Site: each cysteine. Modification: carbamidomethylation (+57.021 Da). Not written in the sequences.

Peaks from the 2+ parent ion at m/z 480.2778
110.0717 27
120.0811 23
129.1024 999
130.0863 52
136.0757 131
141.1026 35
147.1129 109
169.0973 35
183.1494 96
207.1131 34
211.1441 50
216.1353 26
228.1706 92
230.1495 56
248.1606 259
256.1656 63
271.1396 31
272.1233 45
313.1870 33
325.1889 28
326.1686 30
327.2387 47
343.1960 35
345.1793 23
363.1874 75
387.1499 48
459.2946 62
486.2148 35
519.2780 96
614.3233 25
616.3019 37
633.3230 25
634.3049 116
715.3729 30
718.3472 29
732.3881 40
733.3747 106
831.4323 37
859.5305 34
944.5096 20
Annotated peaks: 147.11 -> y1 +K | 248.16 -> y2 +T | 363.19 -> y3 +D | 519.28 -> y5 +GV | 633.32 -> y6 +N | 732.39 -> y7 +V | 228.17 -> b2 +VK | 327.24 -> b3 +V | 129.10 -> y1-H2O | 130.09 -> y1-NH3 | 230.15 -> y2-H2O | 345.18 -> y3-H2O | 211.14 -> b2-NH3 | 271.14 -> VNG internal | 272.12 -> GVD internal
Sequence: VKVNGVDTK
Probability correct: 0.99
Not ruled out: none found
Chemical formula: C41H74N12O14
Calculated mass: 958.5447 Da
Error: -3.8 ppm
Intensity explained: 63%
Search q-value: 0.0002
Protein match: Mucin-2 (Fcgbp, E9Q9C6)
Protein positions: 913-921
Taxon: Mus musculus
Order taken from the database: V1-K2, G5-V6

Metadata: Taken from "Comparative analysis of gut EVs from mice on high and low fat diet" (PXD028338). Species of origin: Mus musculus. The sample: material: small intestine-derived extracellular vesicles; treatment: high-fat diet; extract: ultracentrifugation and sucrose cushion EV pellet. Enzymatic digestion was performed using trypsin. The instrument in this experiment was Q Exactive HF.